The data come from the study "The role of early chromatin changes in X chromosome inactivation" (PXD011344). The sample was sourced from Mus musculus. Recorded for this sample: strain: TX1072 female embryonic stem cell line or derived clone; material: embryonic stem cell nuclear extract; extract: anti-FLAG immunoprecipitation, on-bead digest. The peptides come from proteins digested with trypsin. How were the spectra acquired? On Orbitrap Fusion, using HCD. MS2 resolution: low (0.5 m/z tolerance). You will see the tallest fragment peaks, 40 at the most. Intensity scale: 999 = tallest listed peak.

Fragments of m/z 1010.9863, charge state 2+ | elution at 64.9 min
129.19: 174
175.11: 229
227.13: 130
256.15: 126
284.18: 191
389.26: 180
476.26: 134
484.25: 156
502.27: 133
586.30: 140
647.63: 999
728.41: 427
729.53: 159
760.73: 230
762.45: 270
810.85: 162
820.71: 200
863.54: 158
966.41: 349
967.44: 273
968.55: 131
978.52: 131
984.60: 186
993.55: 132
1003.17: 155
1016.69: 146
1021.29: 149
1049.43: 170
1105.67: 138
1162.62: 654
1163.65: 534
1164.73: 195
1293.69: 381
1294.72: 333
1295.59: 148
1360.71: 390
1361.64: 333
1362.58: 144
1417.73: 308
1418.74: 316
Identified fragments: {"762.45": "y6", "863.54": "y7", "966.41": "y8", "1162.62": "y10", "1360.71": "y12", "1417.73": "y13", "389.26": "b4", "476.26": "b5", "256.15": "b3-H2O", "586.30": "b6-H2O", "175.11": "b2 or y1", "967.44": "y8 isotope", "1163.65": "y10 isotope", "1361.64": "y12 isotope", "1418.74": "y13 isotope"}
Best hit: SSVDSQGPTPVCTPTFLER [firm]
Mods: none | Chemical formula: C86H137N23O31S | Calculated monoisotopic mass: 2019.9572 Da | Precursor error: +0.4 ppm | Matched intensity: 44% | Bonds covered: 8 of 18 | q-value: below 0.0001 | Protein: MKI67 FHA domain-interacting nucleolar phosphoprotein (Nifk, Q91VE6) | Precursor neutral mass: 2019.958 Da | Residues the ladder does not order: S1-D4, P8-T9, P10-V11, P14-R19